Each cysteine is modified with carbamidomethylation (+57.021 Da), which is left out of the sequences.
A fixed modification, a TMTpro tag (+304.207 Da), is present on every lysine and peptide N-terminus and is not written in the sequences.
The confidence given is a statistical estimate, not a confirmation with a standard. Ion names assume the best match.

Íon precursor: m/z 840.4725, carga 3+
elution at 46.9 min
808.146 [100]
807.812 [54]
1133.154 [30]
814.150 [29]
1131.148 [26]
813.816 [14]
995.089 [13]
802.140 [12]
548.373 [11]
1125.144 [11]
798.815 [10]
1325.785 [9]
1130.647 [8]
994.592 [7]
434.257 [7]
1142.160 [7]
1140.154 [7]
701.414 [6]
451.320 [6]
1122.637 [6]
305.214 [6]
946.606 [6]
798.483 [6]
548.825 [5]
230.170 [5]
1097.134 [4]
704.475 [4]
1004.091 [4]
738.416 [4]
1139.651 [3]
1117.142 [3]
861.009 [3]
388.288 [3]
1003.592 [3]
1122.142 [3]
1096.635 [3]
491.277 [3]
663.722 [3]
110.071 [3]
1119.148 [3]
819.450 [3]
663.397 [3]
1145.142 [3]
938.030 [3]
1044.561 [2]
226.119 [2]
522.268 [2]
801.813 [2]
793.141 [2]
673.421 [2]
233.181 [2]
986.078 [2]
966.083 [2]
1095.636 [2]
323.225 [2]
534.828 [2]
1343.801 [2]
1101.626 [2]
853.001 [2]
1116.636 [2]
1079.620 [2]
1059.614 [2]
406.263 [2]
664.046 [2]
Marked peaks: int(PAG) (226.119) | tag ion (305.214) | a1 (406.263) | b1 (434.257) | y1 (451.320) | b2 (491.277) | y2 (548.373) | b8²⁺ (548.825) | y10-H3PO4²⁺ (663.397) | a4 (673.421) | b4 (701.414) | y3 (704.475) | b13-H3PO4²⁺ (738.416) | parent-H3PO4³⁺ (807.812) | parent-H3PO4³⁺ isotope (808.146) | y14-H3PO4²⁺ (861.009) | y5 (946.606) | y16-H3PO4²⁺ (966.083) | y17-H3PO4²⁺ (994.592) | y17-H3PO4²⁺ isotope (995.089) | b8-NH3 (1079.620) | b8 (1096.635) | y10-H3PO4 (1325.785)
Match: EGPLPAARPAGAT(+79.97)LERPK
Confidence: very high, 99%
PTMs: phosphorylation on T13; Formula: C96[13C]14H186N27[15N]4O33P; Precursor mass error: +1.5 ppm; Bond coverage: 8 of 17; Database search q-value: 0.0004; Protein's organism: Homo sapiens; Order not fixed by the main ion series: P3-L4, P5-R8, P9-T13, L14-E15

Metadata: Organism(s): Homo sapiens. Conditions of this sample: strain: HEC-50B; material: cells; time: 12 days culture; extract: phosphopeptides (Fe-NTA enrichment); mixed conditions: wild type and MAPK14 knockout, 2D monolayer and 3D spheroid; fraction: 2. Proteolytic enzyme: trypsin. Instrument = Orbitrap Exploris 480; fragmentation = HCD.